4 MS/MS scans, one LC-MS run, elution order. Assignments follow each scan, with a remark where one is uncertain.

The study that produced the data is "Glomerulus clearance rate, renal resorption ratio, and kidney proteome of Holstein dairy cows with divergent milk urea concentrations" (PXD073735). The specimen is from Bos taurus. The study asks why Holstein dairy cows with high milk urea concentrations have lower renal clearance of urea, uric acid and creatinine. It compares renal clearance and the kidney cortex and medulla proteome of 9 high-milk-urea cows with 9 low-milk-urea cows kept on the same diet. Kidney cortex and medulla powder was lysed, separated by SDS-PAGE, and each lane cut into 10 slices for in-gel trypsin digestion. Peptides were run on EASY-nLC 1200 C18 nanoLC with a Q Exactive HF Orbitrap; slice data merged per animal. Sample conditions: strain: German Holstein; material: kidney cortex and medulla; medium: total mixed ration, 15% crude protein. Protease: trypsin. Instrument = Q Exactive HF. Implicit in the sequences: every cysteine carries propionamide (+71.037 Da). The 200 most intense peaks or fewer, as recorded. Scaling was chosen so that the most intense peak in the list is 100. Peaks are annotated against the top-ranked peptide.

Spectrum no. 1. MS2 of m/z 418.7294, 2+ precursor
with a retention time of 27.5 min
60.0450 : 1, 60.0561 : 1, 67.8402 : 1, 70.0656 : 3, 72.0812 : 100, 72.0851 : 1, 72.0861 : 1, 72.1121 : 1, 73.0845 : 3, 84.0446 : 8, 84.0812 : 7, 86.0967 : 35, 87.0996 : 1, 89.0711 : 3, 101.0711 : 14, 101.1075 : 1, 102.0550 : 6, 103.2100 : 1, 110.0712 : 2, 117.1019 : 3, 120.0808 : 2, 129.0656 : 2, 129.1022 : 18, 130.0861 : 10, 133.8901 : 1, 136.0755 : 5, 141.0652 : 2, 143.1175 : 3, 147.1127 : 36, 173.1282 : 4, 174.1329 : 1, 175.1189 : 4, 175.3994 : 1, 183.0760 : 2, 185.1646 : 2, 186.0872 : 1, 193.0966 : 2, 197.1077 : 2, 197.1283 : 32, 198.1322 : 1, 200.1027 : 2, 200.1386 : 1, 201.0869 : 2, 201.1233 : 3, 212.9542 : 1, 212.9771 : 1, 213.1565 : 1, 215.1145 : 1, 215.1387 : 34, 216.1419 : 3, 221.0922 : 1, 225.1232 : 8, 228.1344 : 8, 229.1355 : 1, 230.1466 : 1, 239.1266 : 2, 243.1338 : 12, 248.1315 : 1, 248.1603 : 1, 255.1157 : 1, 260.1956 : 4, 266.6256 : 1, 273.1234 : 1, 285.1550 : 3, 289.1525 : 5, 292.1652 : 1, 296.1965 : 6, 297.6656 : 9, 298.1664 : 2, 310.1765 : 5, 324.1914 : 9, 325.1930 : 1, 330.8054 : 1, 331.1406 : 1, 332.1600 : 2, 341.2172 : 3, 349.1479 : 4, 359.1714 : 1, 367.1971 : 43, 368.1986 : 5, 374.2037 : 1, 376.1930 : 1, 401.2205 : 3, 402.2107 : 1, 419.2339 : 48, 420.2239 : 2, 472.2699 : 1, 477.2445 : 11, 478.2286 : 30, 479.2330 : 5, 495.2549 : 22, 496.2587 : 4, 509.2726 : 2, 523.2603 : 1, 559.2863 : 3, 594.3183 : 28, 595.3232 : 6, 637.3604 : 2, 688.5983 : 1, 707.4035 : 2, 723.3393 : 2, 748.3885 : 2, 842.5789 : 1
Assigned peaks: 72.0812 immonium V, 84.0446 immonium E-H2O, 84.0812 immonium K-NH3, 86.0967 immonium L/I, 87.0996 immonium L/I 13C, 101.0711 immonium Q, 101.1075 immonium K, 102.0550 a1, 129.1022 y1-H2O, 130.0861 y1-NH3, 136.0755 immonium Y, 147.1127 y1, 186.0872 int QG, 193.0966 int GY-CO, 200.1386 int VQ-CO, 215.1387 a2, 216.1419 a2 13C, 221.0922 int GY, 225.1232 b2-H2O, 228.1344 int VQ, 229.1355 int VQ 13C, 243.1338 b2, 248.1315 y4^2+, 285.1550 int VQG, 289.1525 y5-NH3^2+, 292.1652 y2-H2O, 297.6656 y5^2+, 298.1664 y5^2+ 13C, 310.1765 y2, 324.1914 b3-H2O, 325.1930 b3-H2O 13C, 341.2172 int LVQ, 349.1479 int QGY, 367.1971 y3, 368.1986 y3 13C, 477.2445 y4-H2O, 478.2286 y4-NH3, 479.2330 y4-NH3 13C, 495.2549 y4, 496.2587 y4 13C, 509.2726 b5-H2O, 594.3183 y5, 595.3232 y5 13C, 707.4035 y6
Peptide call: ELVQGYK (0.99)
Molecular formula: C38H61N9O12
Precursor neutral mass: 835.444 Da
Order taken from the database: none

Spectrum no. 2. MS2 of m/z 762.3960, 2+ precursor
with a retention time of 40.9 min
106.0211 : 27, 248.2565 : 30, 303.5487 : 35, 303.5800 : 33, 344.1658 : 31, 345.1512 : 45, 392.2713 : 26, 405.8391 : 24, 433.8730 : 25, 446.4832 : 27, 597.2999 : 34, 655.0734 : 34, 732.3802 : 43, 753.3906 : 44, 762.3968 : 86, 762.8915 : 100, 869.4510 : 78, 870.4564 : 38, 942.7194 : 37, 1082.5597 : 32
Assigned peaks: 597.2999 y10-NH3^2+, 732.3802 y6, 753.3906 p-H2O^2+, 762.3968 p^2+, 762.8915 p^2+ 13C, 869.4510 y7, 870.4564 y7 13C, 1082.5597 y9
Peptide call: EALQNVHEEVSLR (0.90)
Molecular formula: C64H106N20O23
Precursor neutral mass: 1522.777 Da
Order taken from the database: E1-Q4, N5-V6, E8-R13

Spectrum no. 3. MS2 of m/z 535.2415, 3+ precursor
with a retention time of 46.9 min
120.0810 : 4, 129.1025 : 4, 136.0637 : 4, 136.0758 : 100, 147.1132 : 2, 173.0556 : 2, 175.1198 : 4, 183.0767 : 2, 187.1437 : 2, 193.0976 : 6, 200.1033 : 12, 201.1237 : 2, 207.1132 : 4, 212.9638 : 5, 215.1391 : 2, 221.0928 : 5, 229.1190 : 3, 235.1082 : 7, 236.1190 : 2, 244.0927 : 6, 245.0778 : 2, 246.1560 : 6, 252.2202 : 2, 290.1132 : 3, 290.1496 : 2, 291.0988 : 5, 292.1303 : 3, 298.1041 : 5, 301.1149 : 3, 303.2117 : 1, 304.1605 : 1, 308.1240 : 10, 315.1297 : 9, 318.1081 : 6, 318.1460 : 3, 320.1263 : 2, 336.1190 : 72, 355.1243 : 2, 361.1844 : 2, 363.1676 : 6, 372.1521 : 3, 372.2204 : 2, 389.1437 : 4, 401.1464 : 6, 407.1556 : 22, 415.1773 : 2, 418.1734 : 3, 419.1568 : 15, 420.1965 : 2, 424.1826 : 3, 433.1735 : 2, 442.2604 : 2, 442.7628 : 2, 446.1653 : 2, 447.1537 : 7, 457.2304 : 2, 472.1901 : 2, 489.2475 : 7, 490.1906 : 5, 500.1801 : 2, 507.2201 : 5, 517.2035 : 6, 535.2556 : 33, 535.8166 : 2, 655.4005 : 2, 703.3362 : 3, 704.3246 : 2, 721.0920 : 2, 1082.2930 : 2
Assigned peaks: 175.1198 y1, 201.1237 a2, 229.1190 b2, 236.1190 y4-H2O^2+, 246.1560 y2, 361.1844 y3, 457.2304 b4, 489.2475 y4, 703.3362 y6
Peptide call: IDLDAEDEDVQDAR (0.90)
Molecular formula: C64H102N18O30
Precursor neutral mass: 1602.703 Da
Order taken from the database: I1-D2, L3-D4, A5-E8, D9-V10

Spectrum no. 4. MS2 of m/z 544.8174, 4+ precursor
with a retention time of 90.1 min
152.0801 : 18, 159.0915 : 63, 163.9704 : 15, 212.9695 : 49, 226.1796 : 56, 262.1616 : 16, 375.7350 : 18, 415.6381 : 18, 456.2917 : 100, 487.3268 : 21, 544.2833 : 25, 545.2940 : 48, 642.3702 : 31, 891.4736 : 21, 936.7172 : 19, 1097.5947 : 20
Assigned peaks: 159.0915 immonium W, 456.2917 y4, 642.3702 y5
Peptide call: QAVAVPLALAETVASLWPALR (0.60)
Precursor neutral mass: 2175.240 Da